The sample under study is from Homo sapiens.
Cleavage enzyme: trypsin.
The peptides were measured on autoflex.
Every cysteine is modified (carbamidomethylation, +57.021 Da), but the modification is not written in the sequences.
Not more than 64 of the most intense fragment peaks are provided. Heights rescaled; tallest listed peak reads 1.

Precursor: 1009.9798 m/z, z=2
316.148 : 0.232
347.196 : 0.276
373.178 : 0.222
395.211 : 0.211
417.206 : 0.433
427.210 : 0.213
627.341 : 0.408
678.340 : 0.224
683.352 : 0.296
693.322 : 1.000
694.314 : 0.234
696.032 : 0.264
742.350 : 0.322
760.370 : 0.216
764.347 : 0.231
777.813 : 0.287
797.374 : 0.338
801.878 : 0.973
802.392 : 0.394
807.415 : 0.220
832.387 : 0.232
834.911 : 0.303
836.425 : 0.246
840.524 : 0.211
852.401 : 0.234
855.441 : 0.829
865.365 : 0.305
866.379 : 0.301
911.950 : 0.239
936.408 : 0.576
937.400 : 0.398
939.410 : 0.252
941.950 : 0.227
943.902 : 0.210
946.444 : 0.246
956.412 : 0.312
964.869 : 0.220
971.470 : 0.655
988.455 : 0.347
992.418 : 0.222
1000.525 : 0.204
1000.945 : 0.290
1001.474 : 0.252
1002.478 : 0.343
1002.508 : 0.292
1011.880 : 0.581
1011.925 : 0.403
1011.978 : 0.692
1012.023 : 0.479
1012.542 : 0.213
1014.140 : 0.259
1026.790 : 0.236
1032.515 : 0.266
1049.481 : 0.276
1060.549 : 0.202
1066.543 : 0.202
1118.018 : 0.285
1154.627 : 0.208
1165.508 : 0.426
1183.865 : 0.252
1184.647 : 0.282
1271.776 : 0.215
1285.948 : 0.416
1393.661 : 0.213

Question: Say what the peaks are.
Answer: 693.322 (y(5)) | 865.365 (y(7)) | 936.408 (y(8)) | 1049.481 (y(9)) | 801.878 (y(14) 2+) | 852.401 (y(15) 2+) | 316.148 (b(3)) | 627.341 (b(6)) | 742.350 (b(7)) | 855.441 (b(8)) | 1001.474 (precursor-NH3 2+)

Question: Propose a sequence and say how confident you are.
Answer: {"SLDTPLDIDIAGDPEYER": 0.99}

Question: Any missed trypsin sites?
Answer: Zero missed sites.

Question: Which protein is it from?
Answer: Protocadherin-1 (PCDH1, Q08174), residues 829 to 846.

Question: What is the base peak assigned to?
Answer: That's y(5) at m/z 693.322, in other words the last 5 residues (PEYER), charge 1+.

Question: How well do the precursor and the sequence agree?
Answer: Calculated m/z 1009.9813 implies an error of -1.5 ppm.